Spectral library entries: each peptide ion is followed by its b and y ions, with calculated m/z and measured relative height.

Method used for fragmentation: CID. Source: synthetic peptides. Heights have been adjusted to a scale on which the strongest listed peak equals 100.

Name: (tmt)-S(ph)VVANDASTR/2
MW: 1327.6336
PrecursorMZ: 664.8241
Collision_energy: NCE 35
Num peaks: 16
276.167 1 y2
363.199 4 y3
367.675 2 y7++
397.169 15 b1
417.209 4 y8++
434.236 100 y4
496.237 4 b2
549.263 9 y5
595.305 31 b3
734.343 30 y7
780.385 5 b5
833.411 24 y8
895.412 47 b6
932.480 27 y9
966.450 6 b7
1154.529 5 b9

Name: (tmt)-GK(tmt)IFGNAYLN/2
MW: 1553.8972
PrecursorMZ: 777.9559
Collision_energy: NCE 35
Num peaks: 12
481.315 1 b5++
538.337 10 b6++
573.855 41 b7++
644.450 2 b2
655.387 100 b8++
711.929 82 b9++
757.534 3 b3
904.602 3 b4
961.624 1 b5
1075.666 2 b6
1146.703 3 b7
1309.767 3 b8

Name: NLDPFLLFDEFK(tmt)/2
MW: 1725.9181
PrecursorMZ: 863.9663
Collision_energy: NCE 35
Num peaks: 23
343.161 9 b3
376.276 44 y1
440.214 1 b4
523.344 36 y2
570.829 4 y7++
587.282 7 b5
652.387 23 y3
692.889 77 y9++
700.366 53 b6
750.403 59 y10++
767.414 54 y4
806.945 9 y11++
813.451 75 b7
914.482 100 y5
960.519 26 b8
1027.566 65 y6
1075.546 7 b9
1140.650 14 y7
1204.589 12 b10
1287.719 3 y8
1351.657 21 b11
1384.771 46 y9
1499.798 11 y10

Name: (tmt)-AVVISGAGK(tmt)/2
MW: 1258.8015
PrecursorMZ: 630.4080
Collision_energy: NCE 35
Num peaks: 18
301.207 22 b1
376.276 29 y1
400.276 38 b2
430.774 4 y7++
433.297 17 y2
480.308 5 y8++
499.344 48 b3
504.334 10 y3
561.356 32 y4
612.428 100 b4
648.388 55 y5
699.460 21 b5
756.482 11 b6
761.472 58 y6
827.519 21 b7
860.540 49 y7
884.540 9 b8
959.609 24 y8

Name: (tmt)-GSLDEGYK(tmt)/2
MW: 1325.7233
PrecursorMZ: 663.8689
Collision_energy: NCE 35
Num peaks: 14
287.192 4 b1
374.224 9 b2
376.276 16 y1
487.308 8 b3
539.339 7 y2
596.361 40 y3
602.335 100 b4
725.403 75 y4
731.377 24 b5
788.399 6 b6
840.430 17 y5
951.462 10 b7
953.514 8 y6
1040.546 6 y7

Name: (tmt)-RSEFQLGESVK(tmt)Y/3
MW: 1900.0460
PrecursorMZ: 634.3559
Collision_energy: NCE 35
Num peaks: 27
237.155 2 b2++
301.677 11 b3++
375.211 6 b4++
386.271 6 b1
439.240 60 b5++
456.255 3 y6++
473.303 3 b2
495.782 25 b6++
524.293 40 b7++
539.339 65 y2
588.814 100 b8++
602.346 6 b3
638.407 8 y3
681.864 22 b10++
725.440 52 y4
749.414 5 b4
854.482 12 y5
860.493 17 b11++
877.473 18 b5
911.504 42 y6
990.557 6 b6
1024.588 11 y7
1047.578 3 b7
1176.621 5 b8
1263.653 2 b9
1299.715 3 y9
1362.721 2 b10

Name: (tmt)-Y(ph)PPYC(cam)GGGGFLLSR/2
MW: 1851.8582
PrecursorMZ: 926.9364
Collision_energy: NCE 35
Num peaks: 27
375.235 2 y3
473.200 54 b1
488.319 2 y4
570.253 9 b2
593.787 1 y11++
635.388 3 y5
642.314 5 y12++
667.305 2 b3
690.840 42 y13++
692.409 3 y6
749.430 4 y7
806.452 6 y8
830.369 9 b4
863.473 19 y9
990.399 4 b5
1023.504 9 y10
1047.421 3 b6
1104.442 4 b7
1161.464 3 b8
1186.567 4 y11
1218.485 3 b9
1283.620 6 y12
1365.554 5 b10
1380.673 100 y13
1478.638 5 b11
1591.722 4 b12
1678.754 2 b13

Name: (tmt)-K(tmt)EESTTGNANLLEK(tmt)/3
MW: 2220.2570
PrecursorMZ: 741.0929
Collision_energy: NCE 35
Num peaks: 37
294.218 3 b1++
358.739 8 b2++
376.276 29 y1
423.268 13 y5++
458.787 1 y6++
466.776 5 b4++
505.318 49 y2
515.808 2 y7++
517.300 10 b5++
567.824 12 b6++
587.428 10 b1
594.843 1 y9++
596.335 14 b7++
618.402 69 y3
645.367 6 y10++
653.356 44 b8++
688.883 51 y11++
716.471 8 b2
731.486 22 y4
745.896 54 b10++
802.438 100 b11++
817.925 2 y13++
845.529 34 y5
858.980 42 b12++
916.567 14 y6
923.502 30 b13++
932.545 7 b4
1030.609 5 y7
1033.593 47 b5
1087.631 9 y8
1134.641 4 b6
1188.679 3 y9
1191.662 3 b7
1289.726 2 y10
1305.705 3 b8
1376.742 4 b9
1490.785 1 b10

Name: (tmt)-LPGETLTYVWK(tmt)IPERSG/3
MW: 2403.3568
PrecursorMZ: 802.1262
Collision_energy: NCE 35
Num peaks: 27
319.172 3 y3
343.254 12 b1
545.268 12 y5
601.348 5 y8++
626.371 6 b4
650.882 4 y9++
658.352 7 y6
727.419 8 b5
732.414 3 y10++
782.938 2 y11++
839.480 2 y12++
840.503 2 b6
874.013 18 b11++
890.004 8 y13++
930.555 17 b12++
941.551 2 b7
954.525 2 y14++
983.036 3 y15++
1015.610 5 y7
1031.562 100 y16++
1043.603 6 b14++
1104.614 2 b8
1201.689 7 y8
1203.682 4 b9
1300.757 3 y9
1463.821 2 y10
1564.869 1 y11

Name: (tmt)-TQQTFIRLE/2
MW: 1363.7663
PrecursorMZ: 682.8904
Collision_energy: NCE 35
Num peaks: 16
261.145 3 y2
331.218 6 b1
417.246 6 y3
459.276 7 b2
530.330 6 y4
552.822 100 b7++
587.335 14 b3
609.364 19 b8++
677.398 3 y5
688.383 9 b4
778.446 9 y6
835.451 24 b5
906.504 7 y7
948.535 16 b6
1034.563 10 y8
1104.636 1 b7

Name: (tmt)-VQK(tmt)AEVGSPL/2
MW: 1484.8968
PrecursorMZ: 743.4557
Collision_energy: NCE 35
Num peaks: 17
229.155 4 y2
316.187 1 y3
329.239 3 b1
457.297 2 b2
507.821 31 b5++
557.355 26 b6++
585.866 22 b7++
629.382 100 b8++
677.908 4 b9++
814.555 2 b3
885.592 2 b4
1014.635 5 b5
1029.614 2 y8
1113.703 3 b6
1157.673 4 y9
1170.725 3 b7
1257.757 13 b8